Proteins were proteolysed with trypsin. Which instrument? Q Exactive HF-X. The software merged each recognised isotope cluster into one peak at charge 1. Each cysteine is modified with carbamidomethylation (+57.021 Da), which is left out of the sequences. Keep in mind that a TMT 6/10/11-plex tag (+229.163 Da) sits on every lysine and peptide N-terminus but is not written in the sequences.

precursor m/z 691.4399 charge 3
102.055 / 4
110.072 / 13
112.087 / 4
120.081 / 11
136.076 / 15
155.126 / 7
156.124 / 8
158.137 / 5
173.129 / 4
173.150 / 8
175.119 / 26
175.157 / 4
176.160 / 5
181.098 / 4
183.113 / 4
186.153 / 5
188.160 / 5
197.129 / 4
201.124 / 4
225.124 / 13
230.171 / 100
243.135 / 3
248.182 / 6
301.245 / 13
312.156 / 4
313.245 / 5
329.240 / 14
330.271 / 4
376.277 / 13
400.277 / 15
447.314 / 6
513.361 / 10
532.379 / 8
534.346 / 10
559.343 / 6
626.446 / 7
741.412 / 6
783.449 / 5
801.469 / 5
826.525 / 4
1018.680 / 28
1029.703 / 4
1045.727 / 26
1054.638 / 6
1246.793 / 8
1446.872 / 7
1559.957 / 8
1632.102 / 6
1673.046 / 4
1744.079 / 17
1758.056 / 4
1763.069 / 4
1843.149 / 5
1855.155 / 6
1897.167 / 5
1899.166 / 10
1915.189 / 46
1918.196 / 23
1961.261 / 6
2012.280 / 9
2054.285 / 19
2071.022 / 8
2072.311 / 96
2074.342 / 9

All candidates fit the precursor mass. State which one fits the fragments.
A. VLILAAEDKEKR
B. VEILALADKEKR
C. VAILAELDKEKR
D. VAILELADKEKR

Answer C: VAILAELDKEKR. Count of matched b and y ions: 6 for A, 6 for B, 14 for C and 12 for D.

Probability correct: 99%
Peaks accounted for: y1 = 175.119, y2 = 532.379, y4 = 1018.680, y6 = 1246.793, y8 = 1446.872, y9 = 1559.957, y10 = 1673.046, y11 = 1744.079, b1 = 329.240, b2 = 400.277, b3 = 513.361, b4 = 626.446, b6 = 826.525, b8 = 1054.638, a1 = 301.245, parent = 2072.311, imm(E) = 102.055, imm(R-NH3) = 112.087, cleaved tag = 230.171